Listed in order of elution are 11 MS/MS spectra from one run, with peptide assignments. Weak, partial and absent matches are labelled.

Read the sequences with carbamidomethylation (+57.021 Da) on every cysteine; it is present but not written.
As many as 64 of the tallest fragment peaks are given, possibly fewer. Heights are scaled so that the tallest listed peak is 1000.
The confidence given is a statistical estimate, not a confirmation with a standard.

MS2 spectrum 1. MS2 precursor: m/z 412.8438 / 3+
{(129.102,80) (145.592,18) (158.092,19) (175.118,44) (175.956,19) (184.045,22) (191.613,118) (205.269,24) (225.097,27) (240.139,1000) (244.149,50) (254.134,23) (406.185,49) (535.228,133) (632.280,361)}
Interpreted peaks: 175.118 y1 +R | 406.185 y3 +AC | 535.228 y4 +E | 632.280 y5 +P | 158.092 y1-NH3 | 254.134 b5-H3PO4^2+
Top hit: RSPS[Phospho]PPEACR
How sure: low
Alternatives: RS[Phospho]PSPPEACR, very low
The site of the modification is ambiguous.

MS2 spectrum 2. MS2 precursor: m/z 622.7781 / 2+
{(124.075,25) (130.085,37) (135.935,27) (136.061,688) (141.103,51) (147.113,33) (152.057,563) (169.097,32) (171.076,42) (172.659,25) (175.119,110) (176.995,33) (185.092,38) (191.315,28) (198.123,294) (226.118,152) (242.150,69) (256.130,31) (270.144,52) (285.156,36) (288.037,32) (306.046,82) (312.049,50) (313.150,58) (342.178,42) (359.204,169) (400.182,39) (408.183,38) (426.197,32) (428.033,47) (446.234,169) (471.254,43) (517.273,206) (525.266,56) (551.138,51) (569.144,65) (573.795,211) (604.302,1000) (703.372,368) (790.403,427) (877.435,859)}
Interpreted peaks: 175.119 y1 +R | 359.204 y3 +PS | 446.234 y4 +S | 517.273 y5 +A | 604.302 y6 +S | 703.372 y7 +V | 790.403 y8 +S | 877.435 y9 +S | 342.178 y3-NH3 | 171.076 b2-H3PO4 | 270.144 b3-H3PO4 | 573.795 precursor-H3PO4^2+ | 185.092 internal SP | 256.130 internal ASP
Top hit: TS[Phospho]VSSVSASPSR
How sure: moderate
Alternatives: T[Phospho]SVSSVSASPSR, very low
The site of the modification is ambiguous.

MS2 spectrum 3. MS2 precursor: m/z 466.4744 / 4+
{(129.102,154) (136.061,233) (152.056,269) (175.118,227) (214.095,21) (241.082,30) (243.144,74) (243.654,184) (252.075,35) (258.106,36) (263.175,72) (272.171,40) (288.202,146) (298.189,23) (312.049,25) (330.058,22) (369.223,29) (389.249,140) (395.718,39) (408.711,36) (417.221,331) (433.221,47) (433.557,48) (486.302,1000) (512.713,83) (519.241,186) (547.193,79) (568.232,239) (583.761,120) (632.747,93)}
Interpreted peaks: 175.118 y1 +R | 288.202 y2 +I | 389.249 y3 +T | 486.302 y4 +P | 243.654 y4^2+ | 243.144 b2 +KN | 568.232 b11^2+ | 632.747 b12^2+ +E | 519.241 b11-H3PO4^2+ | 583.761 b12-H3PO4^2+ | 258.106 internal QE
Top hit: KNSTGSGHS[Phospho]AQELPTIR
How sure: very low
Alternatives: KNS[Phospho]TGSGHSAQELPTIR, very low; KNSTGS[Phospho]GHSAQELPTIR, very low; KNST[Phospho]GSGHSAQELPTIR, very low
The site of the modification is ambiguous.

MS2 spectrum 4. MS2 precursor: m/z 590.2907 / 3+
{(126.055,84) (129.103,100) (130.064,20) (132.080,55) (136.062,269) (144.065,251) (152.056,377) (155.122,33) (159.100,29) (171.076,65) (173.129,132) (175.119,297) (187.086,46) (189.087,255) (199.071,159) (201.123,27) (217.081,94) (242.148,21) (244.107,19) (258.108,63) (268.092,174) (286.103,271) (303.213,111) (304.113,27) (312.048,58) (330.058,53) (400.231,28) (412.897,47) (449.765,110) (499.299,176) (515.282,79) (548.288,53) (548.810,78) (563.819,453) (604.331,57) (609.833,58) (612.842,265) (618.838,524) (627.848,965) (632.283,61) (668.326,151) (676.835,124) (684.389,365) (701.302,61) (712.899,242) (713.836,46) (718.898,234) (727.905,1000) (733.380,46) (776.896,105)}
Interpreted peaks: 175.119 y1 +R | 303.213 y2 +K | 548.288 y9^2+ | 676.835 y11^2+ +QE | 733.380 y12^2+ +I | 776.896 y13^2+ +S | 217.081 b2 +DT | 304.113 b3 +S | 400.231 y7-H3PO4^2+ | 449.765 y8-H3PO4^2+ | 499.299 y9-H3PO4^2+ | 563.819 y10-H3PO4^2+ | 627.848 y11-H3PO4^2+ | 668.326 y11-NH3^2+ | 684.389 y12-H3PO4^2+ | 727.905 y13-H3PO4^2+ | 199.071 b2-H2O | 286.103 b3-H2O | 189.087 a2 | 173.129 internal SI-CO | 201.123 internal SI | 242.148 internal IQ | 258.108 internal QE
Top hit: DTSIQEVVSRPSS[Phospho]KR
How sure: low
Alternatives: DTSIQEVVS[Phospho]RPSSKR, very low; DTSIQEVVSRPS[Phospho]SKR, very low
The site of the modification is ambiguous.

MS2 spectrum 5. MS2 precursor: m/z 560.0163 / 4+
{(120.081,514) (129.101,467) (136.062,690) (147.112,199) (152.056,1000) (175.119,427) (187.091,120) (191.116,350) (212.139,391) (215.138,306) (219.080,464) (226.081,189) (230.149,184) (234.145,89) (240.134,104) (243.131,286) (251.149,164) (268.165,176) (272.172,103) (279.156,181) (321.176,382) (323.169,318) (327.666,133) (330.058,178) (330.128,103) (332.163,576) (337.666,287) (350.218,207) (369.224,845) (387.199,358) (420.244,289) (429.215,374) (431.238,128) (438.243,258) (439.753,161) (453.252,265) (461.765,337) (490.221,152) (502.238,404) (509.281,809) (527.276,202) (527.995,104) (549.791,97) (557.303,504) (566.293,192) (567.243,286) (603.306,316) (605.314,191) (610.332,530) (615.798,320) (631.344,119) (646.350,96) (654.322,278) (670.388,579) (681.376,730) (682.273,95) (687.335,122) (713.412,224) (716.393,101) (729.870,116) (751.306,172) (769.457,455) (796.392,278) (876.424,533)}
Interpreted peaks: 147.112 y1 +K | 234.145 y2 +S | 321.176 y3 +S | 420.244 y4 +V | 557.303 y5 +H | 279.156 y5^2+ | 670.388 y6 +L | 769.457 y7 +V | 549.791 y10^2+ +DDV | 230.149 b2 +KT | 682.273 b6 | 129.101 y1-H2O | 605.314 y11-NH3^2+ | 212.139 b2-H2O | 527.276 b5-H3PO4 | 751.306 b7-H2O | 330.128 internal DDV | 350.218 internal VLH
Top hit: KTS[Phospho]LDGSQNQDDVVLHVSSK
How sure: high
Alternatives: KTSLDGS[Phospho]QNQDDVVLHVSSK, very low
The site of the modification is ambiguous.
Calculated monoisotopic mass: 2236.0373 Da; Order not shown by the fragments: K1-T2, S3-G6, S7-Q10, D11-V13

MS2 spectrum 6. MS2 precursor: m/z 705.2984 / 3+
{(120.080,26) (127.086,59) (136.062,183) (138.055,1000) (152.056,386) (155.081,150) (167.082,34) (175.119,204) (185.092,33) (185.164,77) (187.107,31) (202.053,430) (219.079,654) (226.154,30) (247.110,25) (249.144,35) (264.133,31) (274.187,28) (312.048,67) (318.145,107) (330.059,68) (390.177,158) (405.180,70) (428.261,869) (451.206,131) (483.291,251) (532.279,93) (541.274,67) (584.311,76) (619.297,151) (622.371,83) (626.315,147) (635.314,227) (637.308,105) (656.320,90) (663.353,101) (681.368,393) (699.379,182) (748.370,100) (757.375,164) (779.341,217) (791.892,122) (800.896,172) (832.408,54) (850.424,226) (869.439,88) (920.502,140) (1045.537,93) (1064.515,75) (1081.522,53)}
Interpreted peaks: 175.119 y1 +R | 274.187 y2 +V | 428.261 y4 +PG | 779.341 y7 +PSS[Phospho] | 390.177 y7^2+ | 219.079 b2 +AM[Oxidation] | 318.145 b3 +V | 405.180 b4 +S | 249.144 y5-H3PO4^2+ | 584.311 y6-H3PO4 | 681.368 y7-H3PO4 | 869.439 y9-H3PO4 | 532.279 y11-H3PO4^2+ | 155.081 b2-CH4SO | 120.080 immonium F
Top hit: AM[Oxidation]VSPFHS[Phospho]PPSTPSS[Phospho]PGVR
How sure: high
Alternatives: AM[Oxidation]VSPFHS[Phospho]PPSTPS[Phospho]SPGVR, very low; AM[Oxidation]VS[Phospho]PFHSPPSTPSS[Phospho]PGVR, very low
The site of the modification is ambiguous.
Calculated monoisotopic mass: 2112.8741 Da; Order not shown by the fragments: A1-M2, P5-T12, P13-S15, P16-G17

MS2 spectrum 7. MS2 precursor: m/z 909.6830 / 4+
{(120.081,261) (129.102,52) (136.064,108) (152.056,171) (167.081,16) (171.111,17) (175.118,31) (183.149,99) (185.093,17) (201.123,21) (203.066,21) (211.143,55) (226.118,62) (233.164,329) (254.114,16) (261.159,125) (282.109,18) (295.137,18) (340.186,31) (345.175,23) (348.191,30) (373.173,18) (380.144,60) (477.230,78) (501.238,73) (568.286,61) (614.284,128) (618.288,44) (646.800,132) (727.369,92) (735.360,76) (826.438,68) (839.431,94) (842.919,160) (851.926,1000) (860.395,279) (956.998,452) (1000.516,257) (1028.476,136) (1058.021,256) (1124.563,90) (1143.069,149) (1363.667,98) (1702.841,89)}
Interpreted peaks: 477.230 y4 | 614.284 y5 +H | 727.369 y6 +L | 826.438 y7 +V | 1363.667 y13 | 1702.841 y16 +PLE | 851.926 y16^2+ | 568.286 y16^3+ | 956.998 y18^2+ +PL | 1000.516 y19^2+ +S | 1058.021 y20^2+ +D | 1143.069 y22^2+ +GL | 261.159 b2 +FL | 348.191 b3 +S | 129.102 y1-H2O | 345.175 y3-H2O | 842.919 y16-H2O^2+ | 1028.476 b10-H3PO4 | 233.164 a2 | 167.081 internal SP-H2O | 171.111 internal GL | 183.149 internal PL-CO | 185.093 internal SP | 201.123 internal LS | 203.066 internal DS | 211.143 internal PL | 226.118 internal PQ | 340.186 internal PLE | 373.173 internal GLDS | 120.081 immonium F
Top hit: FLSAQSHSTS[Phospho]PQGLDSPLPLEGSGAHQVLHNESK
How sure: low
Alternatives: FLSAQSHS[Phospho]TSPQGLDSPLPLEGSGAHQVLHNESK, very low; FLSAQS[Phospho]HSTSPQGLDSPLPLEGSGAHQVLHNESK, very low; FLSAQSHST[Phospho]SPQGLDSPLPLEGSGAHQVLHNESK, very low
The site of the modification is ambiguous.

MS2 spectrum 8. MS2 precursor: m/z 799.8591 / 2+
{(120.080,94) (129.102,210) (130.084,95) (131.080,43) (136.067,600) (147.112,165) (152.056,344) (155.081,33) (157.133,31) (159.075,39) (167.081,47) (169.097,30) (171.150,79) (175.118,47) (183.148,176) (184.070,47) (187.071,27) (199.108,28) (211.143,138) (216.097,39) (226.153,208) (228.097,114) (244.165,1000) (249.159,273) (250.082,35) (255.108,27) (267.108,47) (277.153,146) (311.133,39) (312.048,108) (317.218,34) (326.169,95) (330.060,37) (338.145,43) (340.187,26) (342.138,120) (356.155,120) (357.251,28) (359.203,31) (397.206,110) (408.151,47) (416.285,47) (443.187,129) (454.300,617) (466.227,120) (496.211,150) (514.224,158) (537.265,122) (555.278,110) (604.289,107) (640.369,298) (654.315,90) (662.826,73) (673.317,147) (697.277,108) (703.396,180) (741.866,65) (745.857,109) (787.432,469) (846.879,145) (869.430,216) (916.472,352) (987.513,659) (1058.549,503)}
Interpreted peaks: 147.112 y1 +K | 244.165 y2 +P | 357.251 y3 +L | 454.300 y4 +P | 640.369 y6 +GE | 787.432 y7 +F | 916.472 y8 +E | 987.513 y9 +A | 1058.549 y10 +A | 159.075 b2 +SA | 129.102 y1-H2O | 130.084 y1-NH3 | 226.153 y2-H2O | 228.097 b3-H3PO4 | 342.138 b4-H3PO4 | 443.187 b5-H3PO4 | 514.224 b6-H3PO4 | 131.080 a2 | 183.148 internal PL-CO | 187.071 internal GE | 211.143 internal PL | 216.097 internal NT | 340.187 internal EPL | 397.206 internal GEPL | 120.080 immonium F
Top hit: SAS[Phospho]NTAAEFGEPLPK
How sure: moderate
Alternatives: S[Phospho]ASNTAAEFGEPLPK, very low; SASNT[Phospho]AAEFGEPLPK, very low
The site of the modification is ambiguous.

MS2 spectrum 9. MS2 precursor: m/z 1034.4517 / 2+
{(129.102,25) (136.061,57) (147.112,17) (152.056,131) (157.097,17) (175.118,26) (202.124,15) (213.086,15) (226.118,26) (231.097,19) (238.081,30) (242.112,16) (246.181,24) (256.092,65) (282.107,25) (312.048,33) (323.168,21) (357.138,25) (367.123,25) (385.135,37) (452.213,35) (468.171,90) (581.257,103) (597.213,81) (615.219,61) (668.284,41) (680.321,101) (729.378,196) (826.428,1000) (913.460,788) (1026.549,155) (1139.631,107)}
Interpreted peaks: 147.112 y1 +K | 246.181 y2 +V | 729.378 y6 | 826.428 y7 +P | 913.460 y8 +S | 1026.549 y9 +I | 1139.631 y10 +L | 231.097 b2 +TE | 129.102 y1-H2O | 213.086 b2-H2O | 357.138 b4-H3PO4 | 615.219 b6-H3PO4 | 226.118 internal PQ | 323.168 internal PPQ | 452.213 internal PPQE | 581.257 internal PPQEE | 680.321 internal PPQEEV
Top hit: TES[Phospho]GEETDLISPPQEEVK
How sure: moderate
Alternatives: TESGEET[Phospho]DLISPPQEEVK, very low; T[Phospho]ESGEETDLISPPQEEVK, very low
The site of the modification is ambiguous.

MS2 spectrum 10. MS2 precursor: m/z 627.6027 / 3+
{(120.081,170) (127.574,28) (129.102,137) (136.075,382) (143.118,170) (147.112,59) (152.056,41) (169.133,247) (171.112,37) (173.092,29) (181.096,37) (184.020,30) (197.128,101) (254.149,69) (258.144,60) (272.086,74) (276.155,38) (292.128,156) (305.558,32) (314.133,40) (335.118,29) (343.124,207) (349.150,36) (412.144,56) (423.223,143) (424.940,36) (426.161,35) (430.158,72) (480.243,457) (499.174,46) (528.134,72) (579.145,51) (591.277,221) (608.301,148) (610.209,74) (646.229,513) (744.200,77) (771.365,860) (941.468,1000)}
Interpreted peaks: 147.112 y1 +K | 276.155 y2 +E | 423.223 y3 +F | 480.243 y4 +G | 608.301 y5 +Q | 771.365 y6 +Y | 941.468 y8 +GI | 528.134 b5 | 744.200 b7 +SE | 129.102 y1-H2O | 258.144 y2-H2O | 591.277 y5-NH3 | 272.086 b3-H3PO4 | 343.124 b4-H3PO4 | 430.158 b5-H3PO4 | 646.229 b7-H3PO4 | 143.118 internal GI-CO | 169.133 internal PV-CO | 171.112 internal GI | 197.128 internal PV | 254.149 internal PVG | 292.128 internal YQ | 314.133 internal SEP | 349.150 internal YQG | 120.081 immonium F | 136.075 immonium Y
Top hit: S[Phospho]DSASSEPVGIYQGFEK
How sure: low
Alternatives: SDS[Phospho]ASSEPVGIYQGFEK, low; SDSAS[Phospho]SEPVGIYQGFEK, very low; SDSASS[Phospho]EPVGIYQGFEK, very low
The site of the modification is ambiguous.

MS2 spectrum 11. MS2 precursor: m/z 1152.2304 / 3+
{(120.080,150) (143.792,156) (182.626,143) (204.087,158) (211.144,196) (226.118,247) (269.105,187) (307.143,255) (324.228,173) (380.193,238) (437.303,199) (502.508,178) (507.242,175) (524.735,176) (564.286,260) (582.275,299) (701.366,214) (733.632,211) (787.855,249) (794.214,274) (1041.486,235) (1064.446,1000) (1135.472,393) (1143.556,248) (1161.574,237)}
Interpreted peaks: 307.143 y2 +CK | 564.286 y5 +ASV | 1064.446 y9 | 1135.472 y10 +A | 787.855 y14^2+ | 269.105 b2 +MH | 582.275 b5 +LAE | 1161.574 b11 | 1143.556 b11-H2O | 211.144 internal LP | 226.118 internal PQ | 324.228 internal LPL | 380.193 internal PGPQ
Top hit: MHLAEPGPQSLPLLLGPEPNDLASGLY[Phospho]ASVCK
How sure: moderate
Alternatives: MHLAEPGPQSLPLLLGPEPNDLAS[Phospho]GLYASVCK, very low
The site of the modification is ambiguous.

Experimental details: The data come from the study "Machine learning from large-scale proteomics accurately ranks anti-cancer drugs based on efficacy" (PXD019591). Sample: Homo sapiens. Sample details: material: cancer cell line. The peptides come from proteins digested with trypsin. Acquisition was done on Q Exactive Plus.